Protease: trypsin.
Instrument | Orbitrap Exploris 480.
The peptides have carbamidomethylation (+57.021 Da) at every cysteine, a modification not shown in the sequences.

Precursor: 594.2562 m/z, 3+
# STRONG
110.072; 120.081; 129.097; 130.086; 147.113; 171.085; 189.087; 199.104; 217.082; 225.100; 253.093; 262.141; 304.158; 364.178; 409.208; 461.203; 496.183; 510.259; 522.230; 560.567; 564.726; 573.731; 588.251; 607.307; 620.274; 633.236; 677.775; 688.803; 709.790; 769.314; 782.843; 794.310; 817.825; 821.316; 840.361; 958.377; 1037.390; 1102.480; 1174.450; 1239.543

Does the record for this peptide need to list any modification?
Yes. Modification(s): deamidation on N14.

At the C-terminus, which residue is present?
Lysine (K).

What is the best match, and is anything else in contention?
#1 TDTSHHDQDHPTFN(deam)K (confidence 99%)

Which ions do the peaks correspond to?
ion	m/z
y1	147.113
y2	262.141
y3	409.208
y4	510.259
y5	607.307
y5++	304.158
y9	1102.480
y10	1239.543
y10++	620.274
y11++	688.803
y13++	782.843
y13+++	522.230
y14++	840.361
b2	217.082
b7	794.310
b9	1037.390
b10	1174.450
b14++	817.825
y1-NH3	130.086
y6-NH3++	364.178
b12-H2O++	677.775
a2	189.087
prec-H2O+++	588.251
internal SH	225.100
internal HD	253.093
internal PTFN(deam)	461.203
imm(H)	110.072
imm(F)	120.081